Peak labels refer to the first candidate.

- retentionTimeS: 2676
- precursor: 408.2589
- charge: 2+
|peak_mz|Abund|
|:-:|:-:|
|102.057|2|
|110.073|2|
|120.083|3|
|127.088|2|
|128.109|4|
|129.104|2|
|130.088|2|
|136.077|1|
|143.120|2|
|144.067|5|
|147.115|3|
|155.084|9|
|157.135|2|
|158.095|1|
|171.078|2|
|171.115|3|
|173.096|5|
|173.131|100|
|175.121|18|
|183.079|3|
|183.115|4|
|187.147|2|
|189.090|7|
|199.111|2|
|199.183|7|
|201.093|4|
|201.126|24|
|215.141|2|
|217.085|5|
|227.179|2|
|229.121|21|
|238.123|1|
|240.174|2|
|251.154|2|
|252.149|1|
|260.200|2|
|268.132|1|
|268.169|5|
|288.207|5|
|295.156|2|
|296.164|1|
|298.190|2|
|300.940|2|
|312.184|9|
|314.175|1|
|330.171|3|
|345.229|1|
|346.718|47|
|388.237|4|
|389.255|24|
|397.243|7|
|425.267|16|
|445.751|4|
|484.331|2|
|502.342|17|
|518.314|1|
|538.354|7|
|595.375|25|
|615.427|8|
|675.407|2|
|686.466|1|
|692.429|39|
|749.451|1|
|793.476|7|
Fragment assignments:
  102.057 a1
  158.095 y1-NH3
  173.096 a2
  175.121 y1
  183.079 b2-H2O
  201.093 b2
  288.207 y2
  296.164 b3-H2O
  314.175 b3
  389.255 y3
  484.331 y4-H2O
  502.342 y4
  615.427 y5
  686.466 y6
Best candidate: EALLTIR (confidence 0.99)
Modifications: none
Intensity explained: 19%
Bond coverage: 6 of 6
Precursor neutral mass: 814.503 Da
Residues whose order the peaks leave open: none
Probably mixed in: SLIDTPGIIHR (3+), giving b2 201.126, y2 312.184, y3 425.267, y4 538.354, y5 595.375, y6 692.429, y7 793.476

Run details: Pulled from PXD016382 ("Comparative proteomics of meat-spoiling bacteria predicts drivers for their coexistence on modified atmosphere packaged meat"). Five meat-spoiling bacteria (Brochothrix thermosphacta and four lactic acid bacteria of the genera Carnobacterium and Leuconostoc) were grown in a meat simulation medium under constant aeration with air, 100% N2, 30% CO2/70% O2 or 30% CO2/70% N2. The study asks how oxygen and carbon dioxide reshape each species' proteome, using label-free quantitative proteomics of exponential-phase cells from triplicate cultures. Recorded for this sample: material: bacterial cells; medium: meat simulation medium; time: exponential growth phase. Cleavage enzyme: trypsin. Peptides were fragmented with HCD and the spectra were recorded on Q Exactive HF-X.